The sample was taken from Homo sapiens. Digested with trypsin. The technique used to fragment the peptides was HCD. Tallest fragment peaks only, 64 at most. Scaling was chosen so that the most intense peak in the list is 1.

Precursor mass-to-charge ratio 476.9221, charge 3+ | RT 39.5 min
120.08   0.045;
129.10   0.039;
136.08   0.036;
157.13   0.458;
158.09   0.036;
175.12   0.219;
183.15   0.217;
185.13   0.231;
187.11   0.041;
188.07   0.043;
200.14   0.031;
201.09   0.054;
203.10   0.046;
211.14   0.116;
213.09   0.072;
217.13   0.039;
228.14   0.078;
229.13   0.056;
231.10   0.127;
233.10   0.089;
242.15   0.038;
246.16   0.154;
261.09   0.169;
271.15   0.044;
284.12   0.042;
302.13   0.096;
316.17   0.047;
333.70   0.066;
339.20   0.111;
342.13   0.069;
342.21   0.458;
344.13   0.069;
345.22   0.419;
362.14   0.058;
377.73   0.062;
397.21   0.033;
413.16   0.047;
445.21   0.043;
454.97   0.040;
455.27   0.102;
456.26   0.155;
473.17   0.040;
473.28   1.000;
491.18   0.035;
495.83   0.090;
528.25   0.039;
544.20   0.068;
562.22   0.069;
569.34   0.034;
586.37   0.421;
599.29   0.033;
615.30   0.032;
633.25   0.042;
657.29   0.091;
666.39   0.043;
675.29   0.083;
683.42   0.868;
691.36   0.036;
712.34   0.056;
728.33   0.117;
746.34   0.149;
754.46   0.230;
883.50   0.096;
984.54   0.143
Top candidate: ALMETEAPLQVAR (prob. 0.99)
Modified residues: none
Calculated monoisotopic mass: 1427.7442 Da
Error: +0.2 ppm
Explained intensity: 86%
Protein: Tektin-3 (TEKT3, Q9BXF9)
Species: Homo sapiens
Measured neutral mass: 1427.744 Da
Fragment ions:
y1+ 175.12
y2+ 246.16
y3+ 345.22
y4+ 473.28
y5+ 586.37
y6+ 683.42
y6++ 342.21
y7+ 754.46
y7++ 377.73
y8+ 883.50
y9+ 984.54
b2+ 185.13
b3+ 316.17
b4+ 445.21
b7+ 746.34
y1-NH3+ 158.09
y2-NH3+ 229.13
y4-H2O+ 455.27
y4-NH3+ 456.26
y5-NH3+ 569.34
y6-NH3+ 666.39
y6-NH3++ 333.70
b5-H2O+ 528.25
b6-H2O+ 657.29
b7-H2O+ 728.33
a2+ 157.13
int PL-CO 183.15
int EA 201.09
int ET-CO 203.10
int PL 211.14
int ET-H2O 213.09
int ET 231.10
int ME-CO 233.10
int LQ 242.15
int ME 261.09
int TEA-H2O 284.12
int TEA 302.13
int PLQ 339.20
int MET-H2O 344.13
int MET 362.14
int METE 491.18